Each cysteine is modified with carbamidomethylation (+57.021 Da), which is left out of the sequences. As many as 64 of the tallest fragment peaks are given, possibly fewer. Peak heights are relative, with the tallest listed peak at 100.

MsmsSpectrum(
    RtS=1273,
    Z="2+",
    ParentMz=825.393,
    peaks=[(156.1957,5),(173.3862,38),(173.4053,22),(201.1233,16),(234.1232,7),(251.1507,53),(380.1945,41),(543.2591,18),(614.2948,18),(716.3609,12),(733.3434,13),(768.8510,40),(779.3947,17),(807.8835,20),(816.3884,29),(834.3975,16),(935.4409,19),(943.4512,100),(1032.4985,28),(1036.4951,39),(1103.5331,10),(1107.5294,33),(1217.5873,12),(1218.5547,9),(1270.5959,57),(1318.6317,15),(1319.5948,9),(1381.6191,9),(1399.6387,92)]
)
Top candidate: LHEYATTTSGEEVGR
How sure: 0.99
Molecular formula: C69H108N20O27
Calculated mass: 1648.7693 Da
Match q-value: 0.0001
Observed mass: 1648.771 Da
Order taken from the database: S9-R15
Assignments: [(733.3434, "y_7"), (834.3975, "y_8"), (935.4409, "y_9"), (1036.4951, "y_10"), (1107.5294, "y_11"), (1270.5959, "y_12"), (1399.6387, "y_13"), (768.8510, "y_14^2+"), (251.1507, "b_2"), (380.1945, "b_3"), (543.2591, "b_4"), (614.2948, "b_5"), (816.3884, "b_7"), (1381.6191, "y_13-H2O")]

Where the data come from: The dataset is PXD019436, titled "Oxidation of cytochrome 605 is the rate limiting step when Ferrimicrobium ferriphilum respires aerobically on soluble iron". The material is from Ferrimicrobium acidiphilum DSM 19497. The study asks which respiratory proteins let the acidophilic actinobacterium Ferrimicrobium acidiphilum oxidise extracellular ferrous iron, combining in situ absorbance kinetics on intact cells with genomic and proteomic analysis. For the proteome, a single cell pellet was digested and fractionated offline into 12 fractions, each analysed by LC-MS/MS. The sample: run type: fraction series; strain: DSM 19497; material: cells; fraction: basic reverse phase fraction 04. Proteins were cut into peptides with trypsin. The fragmentation method was HCD, and the measurements were made on Orbitrap Fusion.